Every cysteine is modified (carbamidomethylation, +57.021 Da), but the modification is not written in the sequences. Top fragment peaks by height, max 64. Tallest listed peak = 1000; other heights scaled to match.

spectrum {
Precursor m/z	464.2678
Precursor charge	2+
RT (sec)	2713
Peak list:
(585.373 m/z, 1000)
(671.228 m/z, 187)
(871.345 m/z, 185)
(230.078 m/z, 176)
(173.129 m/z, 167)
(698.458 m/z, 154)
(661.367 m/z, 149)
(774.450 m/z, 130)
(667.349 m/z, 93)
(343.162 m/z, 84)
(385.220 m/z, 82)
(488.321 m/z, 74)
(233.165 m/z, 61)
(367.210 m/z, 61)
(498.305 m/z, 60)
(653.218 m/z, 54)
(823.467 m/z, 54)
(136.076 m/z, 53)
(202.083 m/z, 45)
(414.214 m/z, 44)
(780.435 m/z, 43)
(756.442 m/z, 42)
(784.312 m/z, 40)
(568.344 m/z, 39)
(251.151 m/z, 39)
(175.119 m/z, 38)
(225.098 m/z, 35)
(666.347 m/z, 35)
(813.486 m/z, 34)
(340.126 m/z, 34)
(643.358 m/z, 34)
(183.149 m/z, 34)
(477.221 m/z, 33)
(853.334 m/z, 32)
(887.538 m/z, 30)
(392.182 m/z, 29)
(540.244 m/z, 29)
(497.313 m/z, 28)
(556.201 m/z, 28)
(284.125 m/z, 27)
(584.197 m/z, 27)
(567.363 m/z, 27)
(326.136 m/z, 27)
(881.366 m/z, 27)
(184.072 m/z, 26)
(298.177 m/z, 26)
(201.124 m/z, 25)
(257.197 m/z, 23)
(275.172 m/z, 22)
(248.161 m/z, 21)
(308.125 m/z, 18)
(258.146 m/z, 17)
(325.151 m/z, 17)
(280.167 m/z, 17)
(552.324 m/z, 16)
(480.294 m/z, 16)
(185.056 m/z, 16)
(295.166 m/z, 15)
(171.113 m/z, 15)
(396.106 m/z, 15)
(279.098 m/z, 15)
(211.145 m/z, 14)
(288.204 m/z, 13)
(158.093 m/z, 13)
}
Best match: NDLPSIIR
Probability correct: 99%
Mods: none | Theoretical neutral mass: 926.5185 Da | Intensity explained: 45% | Measured neutral mass: 926.521 Da
Peak assignments: 158.09 = y1-NH3, 175.12 = y1, 183.15 = int(LP-CO), 202.08 = a2, 211.15 = int(LP), 230.08 = b2, 280.17 = int(LPS-H2O), 288.20 = y2, 298.18 = int(LPS), 325.15 = b3-H2O, 326.14 = b3-NH3, 343.16 = b3, 488.32 = y4, 567.36 = y5-H2O, 568.34 = y5-NH3, 585.37 = y5, 698.46 = y6, 813.49 = y7
Another precursor seems to contribute: SLSHDSEDPLLYLHTK (4+, m/z 464.49): 201.12 = b2, 248.16 = y2, 385.22 = y3, 498.31 = y4, 540.24 = b5, 661.37 = y5, 774.45 = y6, 871.35 = b8, 887.54 = y7

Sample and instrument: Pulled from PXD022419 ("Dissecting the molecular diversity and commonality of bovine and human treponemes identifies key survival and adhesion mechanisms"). Recorded for this sample: organism: Treponema phagedenis; material: cell pellet. Digestion was done with trypsin. Note that the instrument was Q Exactive.